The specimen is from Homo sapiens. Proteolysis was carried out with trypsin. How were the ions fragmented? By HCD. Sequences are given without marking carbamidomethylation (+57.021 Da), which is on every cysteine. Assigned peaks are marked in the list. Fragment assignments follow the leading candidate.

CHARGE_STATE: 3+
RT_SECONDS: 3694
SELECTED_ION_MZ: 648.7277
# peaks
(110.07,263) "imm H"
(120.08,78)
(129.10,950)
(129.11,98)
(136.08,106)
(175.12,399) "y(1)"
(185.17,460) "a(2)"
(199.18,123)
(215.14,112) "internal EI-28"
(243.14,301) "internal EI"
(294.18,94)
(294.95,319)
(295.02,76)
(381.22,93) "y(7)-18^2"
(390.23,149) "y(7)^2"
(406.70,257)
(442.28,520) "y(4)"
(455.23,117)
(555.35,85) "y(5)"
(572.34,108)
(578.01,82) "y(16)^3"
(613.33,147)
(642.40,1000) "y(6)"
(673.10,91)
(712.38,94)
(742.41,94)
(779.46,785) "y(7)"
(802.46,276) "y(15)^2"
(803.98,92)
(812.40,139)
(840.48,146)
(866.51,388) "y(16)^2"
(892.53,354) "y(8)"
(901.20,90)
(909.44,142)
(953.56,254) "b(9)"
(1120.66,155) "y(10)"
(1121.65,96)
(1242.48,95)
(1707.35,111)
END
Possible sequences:
1. VIKGAEILEVLHSLPAVR | 99%
Modified residues: none; Calculated mass: 1943.1568 Da; Mass error: +2.3 ppm; Share of listed intensity explained: 61%; Backbone bonds with an ion: 10 of 17; Source protein: 26S proteasome non-ATPase regulatory subunit 6 (PSMD6, Q15008); Residues: 240-257; Taxon: Homo sapiens; Residues the ladder does not order: V1-I2, G4-L8, P15-V17